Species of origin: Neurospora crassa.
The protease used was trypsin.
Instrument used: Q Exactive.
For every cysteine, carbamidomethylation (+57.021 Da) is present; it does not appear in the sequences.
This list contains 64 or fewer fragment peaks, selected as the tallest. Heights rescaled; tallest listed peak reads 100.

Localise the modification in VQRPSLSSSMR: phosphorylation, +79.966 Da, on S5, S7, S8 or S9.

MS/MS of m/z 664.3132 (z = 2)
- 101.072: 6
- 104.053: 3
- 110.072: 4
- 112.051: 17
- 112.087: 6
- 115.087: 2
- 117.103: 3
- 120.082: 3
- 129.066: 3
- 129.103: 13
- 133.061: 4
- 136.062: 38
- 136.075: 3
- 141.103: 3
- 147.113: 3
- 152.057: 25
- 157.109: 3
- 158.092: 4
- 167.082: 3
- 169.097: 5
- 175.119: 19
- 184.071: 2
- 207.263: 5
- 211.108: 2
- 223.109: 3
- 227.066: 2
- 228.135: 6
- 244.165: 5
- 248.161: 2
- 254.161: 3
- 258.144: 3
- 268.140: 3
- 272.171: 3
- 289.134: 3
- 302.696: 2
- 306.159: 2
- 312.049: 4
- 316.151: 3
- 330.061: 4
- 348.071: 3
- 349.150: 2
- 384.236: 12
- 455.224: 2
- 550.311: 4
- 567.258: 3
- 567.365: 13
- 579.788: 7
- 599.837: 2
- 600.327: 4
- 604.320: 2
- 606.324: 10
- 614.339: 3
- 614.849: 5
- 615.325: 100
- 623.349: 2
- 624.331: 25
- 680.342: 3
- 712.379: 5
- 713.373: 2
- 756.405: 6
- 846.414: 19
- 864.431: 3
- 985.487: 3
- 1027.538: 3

The site that agrees with y5+ at 567.258 and y6+ at 680.342 is S5 and not S7. Judged by y5+ at 567.258 and y6+ at 680.342, the fit is to S5 and not to S8. The evidence from y5+ at 567.258 and y6+ at 680.342 fits S5 and not S9. S5 is the modified position, so the peptide reads VQRPS(ph)LSSSMR.

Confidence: secure
Fragment ions: precursor-H3PO4++ = 615.33 | y1+ = 175.12 | y8-H3PO4+ = 846.41 | b3+ = 384.24 | imm R-NH3 = 112.09 | imm Q = 101.07 | b2+ = 228.14 | y1-NH3+ = 158.09 | b5-H3PO4+ = 550.31 | y1-H2O+ = 157.11 | y6+ = 680.34 | y5+ = 567.26 | y2-NH3+ = 289.13 | imm M = 104.05 | b2-NH3+ = 211.11 | y2+ = 306.16